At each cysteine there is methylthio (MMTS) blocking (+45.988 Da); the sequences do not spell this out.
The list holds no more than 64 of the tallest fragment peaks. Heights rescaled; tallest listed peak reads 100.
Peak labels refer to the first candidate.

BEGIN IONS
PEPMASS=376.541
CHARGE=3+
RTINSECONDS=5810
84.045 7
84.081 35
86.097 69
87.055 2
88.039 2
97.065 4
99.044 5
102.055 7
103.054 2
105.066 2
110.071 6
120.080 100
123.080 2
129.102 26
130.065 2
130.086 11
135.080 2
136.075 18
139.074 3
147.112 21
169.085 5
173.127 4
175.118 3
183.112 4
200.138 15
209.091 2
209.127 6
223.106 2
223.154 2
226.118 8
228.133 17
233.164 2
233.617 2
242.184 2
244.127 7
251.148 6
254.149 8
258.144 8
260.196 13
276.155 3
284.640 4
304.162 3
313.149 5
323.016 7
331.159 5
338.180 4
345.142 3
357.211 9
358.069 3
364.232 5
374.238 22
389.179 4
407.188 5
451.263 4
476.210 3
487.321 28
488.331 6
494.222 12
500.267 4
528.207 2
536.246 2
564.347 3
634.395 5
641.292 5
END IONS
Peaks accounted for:
- 147.112: y(1) +K
- 260.196: y(2) +L
- 374.238: y(3) +N
- 487.321: y(4) +L
- 634.395: y(5) +F
- 244.127: b(2) +DK
- 331.159: b(3) +S
- 494.222: b(4) +Y
- 641.292: b(5) +F
- 129.102: y(1)-18
- 130.086: y(1)-17
- 242.184: y(2)-18
- 357.211: y(3)-17
- 226.118: b(2)-18
- 313.149: b(3)-18
- 476.210: b(4)-18
- 88.039: a(1)
- 200.138: LN-28 internal
- 228.133: LN internal
- 84.081: Imm-K-17
- 86.097: Imm-L/I
- 87.055: Imm-N
- 120.080: Imm-F
- 136.075: Imm-Y
ID: DKSYFLNLK, firm, 99%
Modified residues: none | Share of listed intensity explained: 74% | Cleavages seen: 7 of 8 | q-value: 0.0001 | Source protein: Golgi to ER traffic protein 4 (GET4, Q12125) | Position in protein: 259-267 | Organism: Saccharomyces cerevisiae | Stretches of unproven order: D1-K2

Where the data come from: The material is from Saccharomyces cerevisiae. Conditions of this sample: material: whole cell lysate, affinity pulldown eluate; medium: YPD; time: mid-exponential phase. Protein cleavage by trypsin. Data acquired on Q Exactive.